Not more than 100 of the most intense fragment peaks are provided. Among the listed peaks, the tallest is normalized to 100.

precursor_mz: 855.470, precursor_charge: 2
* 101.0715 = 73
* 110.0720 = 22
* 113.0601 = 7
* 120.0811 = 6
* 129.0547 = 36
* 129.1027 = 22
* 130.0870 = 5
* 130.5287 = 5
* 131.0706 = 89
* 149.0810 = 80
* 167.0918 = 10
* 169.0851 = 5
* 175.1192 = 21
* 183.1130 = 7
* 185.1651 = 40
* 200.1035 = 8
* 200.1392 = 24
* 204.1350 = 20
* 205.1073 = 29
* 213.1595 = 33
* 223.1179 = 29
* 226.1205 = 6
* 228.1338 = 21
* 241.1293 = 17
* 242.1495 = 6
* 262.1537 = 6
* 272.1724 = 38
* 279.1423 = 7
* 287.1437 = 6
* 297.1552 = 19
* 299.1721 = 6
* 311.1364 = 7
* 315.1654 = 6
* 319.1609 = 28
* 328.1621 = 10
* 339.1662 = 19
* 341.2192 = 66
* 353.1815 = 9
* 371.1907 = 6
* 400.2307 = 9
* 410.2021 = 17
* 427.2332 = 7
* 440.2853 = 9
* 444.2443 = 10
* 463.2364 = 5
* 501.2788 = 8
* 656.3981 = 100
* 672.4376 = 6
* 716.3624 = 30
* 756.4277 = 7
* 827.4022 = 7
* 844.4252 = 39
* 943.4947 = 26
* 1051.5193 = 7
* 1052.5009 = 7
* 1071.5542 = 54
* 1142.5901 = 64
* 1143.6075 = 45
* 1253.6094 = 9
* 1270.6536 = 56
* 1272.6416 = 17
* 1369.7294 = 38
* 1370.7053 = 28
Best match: VLQVQAQVQSQTQPR
ID confidence: secure
PTMs: none | Chemical formula: C72H124N24O24 | Calculated monoisotopic mass: 1708.9220 Da | Intensity explained: 46% | Bond coverage: 12 of 14 | Observed mass: 1708.925 Da
Fragment assignments:
Imm-Q	101.0715
b(3)	341.2192
y(10)	1142.5901
y(11)	1270.6536
y(9)	1071.5542
a(2)	185.1651
y(7)	844.4252
y(2)	272.1724
y(12)	1369.7294
b(2)	213.1595
y(6)	716.3624
y(8)	943.4947
y(1)	175.1192
int(VQS-H2O)	297.1552
int(QAQ)	328.1621
y(3)	400.2307
y(11)-NH3	1253.6094
b(4)	440.2853
y(4)	501.2788
y(7)-NH3	827.4022
int(QVQA)	427.2332
int(VQS)	315.1654
int(VQA)	299.1721

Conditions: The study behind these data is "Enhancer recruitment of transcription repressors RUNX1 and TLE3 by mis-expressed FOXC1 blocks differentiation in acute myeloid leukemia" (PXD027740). organism=Homo sapiens. The study asks how mis-expressed FOXC1 blocks monocyte/macrophage differentiation in acute myeloid leukemia. RIME (rapid immunoprecipitation mass spectrometry of endogenous protein) with a FOXC1 antibody versus an IgG isotype control was used to identify FOXC1 chromatin-associated interaction partners in the Fujioka AML cell line and in primary AML cells. Conditions of this sample: strain: Fujioka; material: cultured cells, crosslinked nuclear lysate; clinical group: acute myeloid leukemia; treatment: FOXC1 antibody pull-down; extract: RIME immunoprecipitate. The digestion used trypsin. Tandem mass spectra were obtained on Q Exactive by means of HCD fragmentation.